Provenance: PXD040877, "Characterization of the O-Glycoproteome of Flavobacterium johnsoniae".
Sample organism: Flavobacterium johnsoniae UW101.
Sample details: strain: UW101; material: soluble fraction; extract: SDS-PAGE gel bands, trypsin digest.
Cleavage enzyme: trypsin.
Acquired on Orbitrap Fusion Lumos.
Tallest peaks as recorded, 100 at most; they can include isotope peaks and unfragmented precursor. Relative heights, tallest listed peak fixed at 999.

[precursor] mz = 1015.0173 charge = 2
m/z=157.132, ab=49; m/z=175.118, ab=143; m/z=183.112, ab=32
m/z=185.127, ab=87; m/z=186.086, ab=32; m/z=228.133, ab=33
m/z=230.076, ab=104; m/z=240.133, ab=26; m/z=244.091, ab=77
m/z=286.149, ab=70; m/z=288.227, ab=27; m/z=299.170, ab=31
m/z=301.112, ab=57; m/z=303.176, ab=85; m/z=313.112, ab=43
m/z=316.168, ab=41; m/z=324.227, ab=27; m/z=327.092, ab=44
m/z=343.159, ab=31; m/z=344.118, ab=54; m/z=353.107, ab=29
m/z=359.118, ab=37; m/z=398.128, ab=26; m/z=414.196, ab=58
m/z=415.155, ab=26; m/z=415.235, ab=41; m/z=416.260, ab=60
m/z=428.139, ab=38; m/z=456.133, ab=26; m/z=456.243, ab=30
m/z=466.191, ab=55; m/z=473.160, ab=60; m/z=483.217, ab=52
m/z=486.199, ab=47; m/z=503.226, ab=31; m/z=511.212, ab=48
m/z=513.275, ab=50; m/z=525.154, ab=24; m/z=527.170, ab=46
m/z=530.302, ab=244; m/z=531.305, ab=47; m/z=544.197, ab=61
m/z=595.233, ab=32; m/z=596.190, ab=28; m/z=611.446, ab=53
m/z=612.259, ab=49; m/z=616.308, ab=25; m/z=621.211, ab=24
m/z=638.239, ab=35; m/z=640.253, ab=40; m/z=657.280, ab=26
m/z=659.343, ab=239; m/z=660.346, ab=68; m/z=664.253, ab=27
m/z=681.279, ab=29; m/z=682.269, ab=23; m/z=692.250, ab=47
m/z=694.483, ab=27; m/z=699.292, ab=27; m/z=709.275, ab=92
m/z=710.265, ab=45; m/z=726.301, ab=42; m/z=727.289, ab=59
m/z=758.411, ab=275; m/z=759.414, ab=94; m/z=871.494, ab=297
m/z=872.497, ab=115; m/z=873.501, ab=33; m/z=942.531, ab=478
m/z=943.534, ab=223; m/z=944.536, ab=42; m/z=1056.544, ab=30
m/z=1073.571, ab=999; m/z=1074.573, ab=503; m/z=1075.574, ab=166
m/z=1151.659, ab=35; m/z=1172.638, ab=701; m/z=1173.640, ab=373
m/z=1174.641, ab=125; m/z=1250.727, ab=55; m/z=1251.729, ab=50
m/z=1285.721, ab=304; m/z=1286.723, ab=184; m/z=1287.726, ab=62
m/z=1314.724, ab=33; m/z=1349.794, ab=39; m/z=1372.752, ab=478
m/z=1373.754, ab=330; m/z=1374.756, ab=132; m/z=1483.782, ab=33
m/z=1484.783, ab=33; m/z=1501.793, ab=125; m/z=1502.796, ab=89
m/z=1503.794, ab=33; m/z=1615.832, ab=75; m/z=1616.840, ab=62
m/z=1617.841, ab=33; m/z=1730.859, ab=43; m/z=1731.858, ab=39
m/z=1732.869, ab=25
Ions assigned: 175.118 y1; 303.176 y2; 416.260 y3; 530.302 y4; 659.343 y5; 758.411 y6; 871.494 y7; 942.531 y8; 1073.571 y9; 1172.638 y10; 1285.721 y11; 1372.752 y12; 1501.793 y13; 1615.832 y14; 1730.859 y15; 185.127 b2; 299.170 b3; 414.196 b4; 657.280 b6; 286.149 y2-NH3; 513.275 y4-NH3; 1056.544 y9-NH3; 1483.782 y13-H2O; 511.212 b5-NH3; 640.253 b6-NH3; 726.301 b7-H2O; 727.289 b7-NH3; 157.132 a2; 186.086 AN internal; 228.133 NI internal; 230.076 ND internal; 244.091 NE internal; 301.112 AND internal; 316.168 MAL internal; 343.159 VEN internal; 344.118 NDN internal; 359.118 DNE internal; 415.155 ANDN internal; 415.235 LVMA internal; 456.243 LVEN internal; 473.160 NDNE internal; 531.305 y4 isotope; 660.346 y5 isotope; 759.414 y6 isotope; 872.497 y7 isotope; 873.501 y7 2nd isotope; 943.534 y8 isotope; 944.536 y8 2nd isotope; 1074.573 y9 isotope; 1075.574 y9 2nd isotope; 1173.640 y10 isotope; 1174.641 y10 2nd isotope; 1286.723 y11 isotope; 1287.726 y11 2nd isotope; 1373.754 y12 isotope; 1374.756 y12 2nd isotope; 1484.783 y13-H2O isotope; 1502.796 y13 isotope; 1503.794 y13 2nd isotope; 1616.840 y14 isotope; 1617.841 y14 2nd isotope; 1731.858 y15 isotope; 1732.869 y15 2nd isotope
Peptide matches:
1. IANDNESLVMALVENIQR (99%)
Modified residues: none
Molecular formula: C85H145N25O30S
Calculated monoisotopic mass: 2028.0310 Da
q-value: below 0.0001
Species: Flavobacterium johnsoniae
Measured neutral mass: 2028.020 Da
Stretches of unproven order: I1-A2